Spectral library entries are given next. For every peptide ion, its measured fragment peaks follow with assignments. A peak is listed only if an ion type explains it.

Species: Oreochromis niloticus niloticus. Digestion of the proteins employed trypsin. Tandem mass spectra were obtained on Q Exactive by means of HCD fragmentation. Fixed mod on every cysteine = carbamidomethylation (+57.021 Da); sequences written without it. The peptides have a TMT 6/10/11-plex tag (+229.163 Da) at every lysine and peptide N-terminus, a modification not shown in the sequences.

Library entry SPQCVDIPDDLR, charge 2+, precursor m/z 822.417
101.07 = 38 (imm. Q); 112.09 = 38 (imm. R-NH3); 158.09 = 35 (y(1)-NH3); 175.12 = 287 (y(1)); 226.12 = 64 (internal PQ); 230.17 = 554 (intact tag);
271.18 = 62 (y(2)-NH3); 288.20 = 1000 (y(2)); 317.20 = 219 (b(1)); 328.11 = 83 (internal PDD); 386.15 = 42 (internal PQC); 403.23 = 160 (y(3));
542.31 = 38 (b(3)); 598.28 = 48 (y(5)-NH3); 600.25 = 45 (internal PQCVD); 615.31 = 84 (y(5)); 702.34 = 59 (b(4)); 728.40 = 271 (y(6));
773.42 = 35 (a(5)); 801.42 = 38 (b(5)); 843.43 = 23 (y(7)); 916.44 = 335 (b(6)); 1029.53 = 83 (b(7)); 1241.60 = 36 (b(9));
1327.63 = 95 (y(11)); 1356.63 = 90 (b(10))
Match confidence: confident

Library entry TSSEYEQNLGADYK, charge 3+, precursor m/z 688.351
101.07 = 270 (imm. Q); 102.06 = 411 (imm. E); 136.08 = 1000 (imm. Y); 200.14 = 95 (internal NL-CO); 228.13 = 86 (internal NL); 230.17 = 597 (intact tag);
240.10 = 198 (internal EQ-H2O); 243.11 = 160 (internal QN); 258.11 = 62 (internal EQ); 293.11 = 149 (internal EY); 331.22 = 91 (b(1)); 376.28 = 546 (y(1));
418.25 = 81 (b(2)); 505.28 = 119 (b(3)); 539.34 = 764 (y(2)); 606.33 = 132 (a(4)); 634.33 = 973 (b(4)); 654.37 = 453 (y(3));
725.41 = 201 (y(4)); 769.40 = 119 (a(5)); 782.43 = 869 (y(5)); 797.39 = 688 (b(5)); 895.51 = 98 (y(6)); 898.44 = 101 (a(6));
926.43 = 507 (b(6)); 1054.49 = 191 (b(7)); 1168.54 = 166 (b(8))
Match confidence: confident

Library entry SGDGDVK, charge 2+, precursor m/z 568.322
230.17 = 1000 (intact tag); 289.21 = 82 (a(1)); 317.20 = 161 (b(1)); 374.22 = 35 (b(2)); 376.28 = 316 (y(1)); 475.35 = 600 (y(2));
489.25 = 505 (b(3)); 546.27 = 34 (b(4)); 559.32 = 100 (parent-H2O²⁺); 590.37 = 32 (y(3)); 647.39 = 340 (y(4)); 661.30 = 638 (b(5));
760.37 = 115 (b(6)); 762.42 = 32 (y(5)); 819.44 = 135 (y(6))
Match confidence: confident

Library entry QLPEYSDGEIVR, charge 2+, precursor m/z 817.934
102.06 = 89 (imm. E); 136.08 = 99 (imm. Y); 158.09 = 75 (y(1)-NH3); 175.12 = 486 (y(1)); 183.15 = 217 (internal LP-CO); 211.14 = 117 (internal LP);
227.10 = 94 (internal PE); 230.17 = 557 (intact tag); 257.16 = 104 (y(2)-NH3); 330.23 = 277 (a(1)); 358.23 = 1000 (b(1)); 387.27 = 127 (y(3));
443.32 = 143 (a(2)); 471.31 = 473 (b(2)); 573.34 = 647 (y(5)); 697.41 = 121 (b(4)); 860.47 = 58 (b(5)); 938.46 = 110 (y(8));
1062.53 = 105 (b(7)); 1164.56 = 431 (y(10)); 1248.60 = 110 (b(9)); 1277.64 = 138 (y(11))
Match confidence: confident